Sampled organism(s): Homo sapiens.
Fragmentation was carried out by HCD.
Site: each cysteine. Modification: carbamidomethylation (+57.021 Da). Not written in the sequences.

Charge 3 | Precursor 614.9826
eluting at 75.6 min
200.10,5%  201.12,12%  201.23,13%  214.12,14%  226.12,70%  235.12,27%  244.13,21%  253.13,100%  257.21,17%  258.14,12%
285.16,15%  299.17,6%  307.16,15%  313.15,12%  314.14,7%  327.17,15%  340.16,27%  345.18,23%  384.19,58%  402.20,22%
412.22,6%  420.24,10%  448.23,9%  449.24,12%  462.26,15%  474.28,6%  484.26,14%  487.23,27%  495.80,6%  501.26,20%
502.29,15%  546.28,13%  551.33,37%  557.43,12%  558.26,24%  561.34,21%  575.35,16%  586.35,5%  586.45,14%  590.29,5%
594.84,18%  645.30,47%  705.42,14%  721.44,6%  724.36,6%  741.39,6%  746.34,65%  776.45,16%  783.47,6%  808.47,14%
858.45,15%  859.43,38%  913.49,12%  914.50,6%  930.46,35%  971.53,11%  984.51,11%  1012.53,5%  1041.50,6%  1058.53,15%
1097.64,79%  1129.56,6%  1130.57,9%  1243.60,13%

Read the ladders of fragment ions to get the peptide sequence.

The precursor ion at m/z 614.9826 carries charge 3+, so its neutral mass is 1841.926 Da.

Stepping through the y ions from the C-terminus, beginning from water plus a proton (19.018):
y2 253.13: +234.11 = possibly A + Y, or F + S, or H + P (order not shown)
y3 340.16: +87.03 = S
y4 487.23: +147.07 = F
y5 558.26: +71.03 = A
y6 645.30: +87.04 = S
y7 746.34: +101.04 = T
y8 859.43: +113.09 = L/I
y9 930.46: +71.03 = A
y10 1058.53: +128.07 = Q
y11 1129.56: +71.03 = A
y12 1243.60: +114.04 = N
From: last y ion; to: whole peptide (MH+); difference: 599.33 = a stretch that the mass alone does not identify

Reading the b ions from the N-terminus, with a proton (1.007) as the start:
b2 244.13: +243.12 = possibly D + K, or R + S (order not shown)
b3 345.18: +101.05 = T
b4 402.20: +57.02 = G
b5 501.26: +99.06 = V
b? 984.51: +483.25 = a stretch that the mass alone does not identify

b 501.26 plus y 1243.60 differs from the neutral mass plus two protons by 99.08 = V

Putting the steps together: [243.12 Da]TGVVNAQALTSAFS[234.11 Da]. This is not a full sequence. L is written for L/I.

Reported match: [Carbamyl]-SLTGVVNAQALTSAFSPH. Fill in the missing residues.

[Carbamyl]-SL accounts for the 243.12 gap (calc. 243.122).
PH accounts for the 234.11 gap (calc. 234.112).
Calculated mass 1841.927 Da; observed 1841.926 Da.

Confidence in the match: very strong
Labelled peaks:
mz,ion
200.10,int. AQ
214.12,int. VN
226.12,b2-18
235.12,y2-18
244.13,b2
253.13,y2
258.14,int. TGV
285.16,int. VNA
314.14,y6-18^2+
327.17,b3-18
340.16,y3
345.18,b3
384.19,b4-18
402.20,b4
487.23,y4
501.26,b5
558.26,y5
645.30,y6
746.34,y7
859.43,y8
930.46,y9
984.51,b10
1041.50,y10-17
1058.53,y10
1129.56,y11
1243.60,y12